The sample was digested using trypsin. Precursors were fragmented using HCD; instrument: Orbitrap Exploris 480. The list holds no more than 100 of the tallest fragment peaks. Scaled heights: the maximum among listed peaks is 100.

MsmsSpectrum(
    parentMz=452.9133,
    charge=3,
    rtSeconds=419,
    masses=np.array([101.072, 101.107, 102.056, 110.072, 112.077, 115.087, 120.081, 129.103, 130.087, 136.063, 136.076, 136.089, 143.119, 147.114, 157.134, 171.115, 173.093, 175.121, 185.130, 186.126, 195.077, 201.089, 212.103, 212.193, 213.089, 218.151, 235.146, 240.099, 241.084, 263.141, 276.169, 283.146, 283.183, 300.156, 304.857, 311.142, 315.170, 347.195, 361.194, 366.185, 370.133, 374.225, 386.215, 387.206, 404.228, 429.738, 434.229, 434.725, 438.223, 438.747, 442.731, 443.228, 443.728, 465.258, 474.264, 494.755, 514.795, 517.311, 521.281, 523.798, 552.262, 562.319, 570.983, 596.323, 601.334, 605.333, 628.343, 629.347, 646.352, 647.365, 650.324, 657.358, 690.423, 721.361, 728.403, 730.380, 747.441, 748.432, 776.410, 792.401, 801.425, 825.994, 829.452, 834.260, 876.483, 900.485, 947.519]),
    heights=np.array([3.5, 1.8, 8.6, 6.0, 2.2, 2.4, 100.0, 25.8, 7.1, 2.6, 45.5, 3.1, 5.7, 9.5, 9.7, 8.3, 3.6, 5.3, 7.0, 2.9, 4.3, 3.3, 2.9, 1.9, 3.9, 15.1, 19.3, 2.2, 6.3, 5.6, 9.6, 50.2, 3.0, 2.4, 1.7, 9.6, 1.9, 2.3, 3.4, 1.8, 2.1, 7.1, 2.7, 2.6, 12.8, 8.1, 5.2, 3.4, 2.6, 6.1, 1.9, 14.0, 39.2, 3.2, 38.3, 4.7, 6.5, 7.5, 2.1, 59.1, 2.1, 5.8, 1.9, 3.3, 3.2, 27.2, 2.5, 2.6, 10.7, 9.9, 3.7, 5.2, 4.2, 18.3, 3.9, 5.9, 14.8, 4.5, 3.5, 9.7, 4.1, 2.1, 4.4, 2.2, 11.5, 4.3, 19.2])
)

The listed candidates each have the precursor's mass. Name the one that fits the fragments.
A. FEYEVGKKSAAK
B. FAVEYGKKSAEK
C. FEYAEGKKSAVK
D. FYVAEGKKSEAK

Result: D, FYVAEGKKSEAK. Count the b and y ions that match: 3 for A, 8 for B, 2 for C and 15 for D.

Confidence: 99%
Labelled peaks: {"imm. K": 101.107, "imm. E": 102.056, "imm. F": 120.081, "y1-H2O": 129.103, "y1-NH3": 130.087, "imm. Y": 136.076, "internal VA-CO": 143.119, "y1": 147.114, "internal VA": 171.115, "internal AE-CO": 173.093, "internal GK": 186.126, "internal AE": 201.089, "y2": 218.151, "internal YV-CO": 235.146, "internal YV": 263.141, "a2": 283.146, "internal VAE": 300.156, "b2": 311.142, "internal EGK": 315.170, "y3": 347.195, "y7++": 374.225, "y8-H2O++": 429.738, "y4": 434.229, "y8++": 438.747, "y9-H2O++": 465.258, "y9++": 474.264, "y10-H2O++": 514.795, "y10++": 523.798, "y5": 562.319, "y11-H2O++": 596.323, "y11++": 605.333, "y6": 690.423, "y7": 747.441, "y8": 876.483, "y9": 947.519}